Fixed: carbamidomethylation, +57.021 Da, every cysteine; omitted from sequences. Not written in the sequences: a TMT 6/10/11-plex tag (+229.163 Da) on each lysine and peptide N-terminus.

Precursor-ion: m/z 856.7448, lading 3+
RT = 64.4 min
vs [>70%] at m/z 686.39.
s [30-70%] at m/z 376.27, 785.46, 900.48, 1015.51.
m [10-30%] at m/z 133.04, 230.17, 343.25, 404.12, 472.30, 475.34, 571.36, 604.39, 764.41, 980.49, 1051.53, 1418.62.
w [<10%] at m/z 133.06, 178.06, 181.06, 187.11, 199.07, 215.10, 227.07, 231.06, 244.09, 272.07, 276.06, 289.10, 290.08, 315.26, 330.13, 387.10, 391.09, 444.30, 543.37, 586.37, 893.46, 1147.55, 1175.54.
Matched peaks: 376.27 y1, 475.34 y2, 604.39 y3, 764.41 y4, 893.46 y5, 980.49 y6, 1051.53 y7, 343.25 b1, 472.30 b2, 571.36 b3, 686.39 b4, 785.46 b5, 900.48 b6, 1015.51 b7, 1175.54 b8, 1418.62 b10, 586.37 y3-H2O, 315.26 a1, 444.30 a2, 543.37 a3, 1147.55 a8, 187.11 internal VD-CO, 215.10 internal VD, 231.06 internal DD, 244.09 internal QD, 272.07 internal EC-H2O, 276.06 internal DC, 289.10 internal CQ, 290.08 internal EC, 330.13 internal DVD, 391.09 internal DDC, 404.12 internal DCQ, 133.04 imm. C(cam), 230.17 whole tag
Matches: {"LEVDVDDCQDVASECEVK": "99%"}
Theoretical neutral mass: 2567.2137 Da
Mass error: -0.4 ppm
Bond coverage: 16 of 17
From protein: Thioredoxin (TXN, P10599)
Location: 55-72
Species: Homo sapiens
Cleavage: one end was not made by the enzyme

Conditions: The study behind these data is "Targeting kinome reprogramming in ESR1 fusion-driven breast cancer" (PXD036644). Organisms in this study: Homo sapiens and Mus musculus. Sample details: material: patient-derived xenograft tumor; clinical group: ER-positive breast cancer; fraction: 05. Digestion protease: trypsin. Recorded with HCD fragmentation (instrument: LTQ Orbitrap).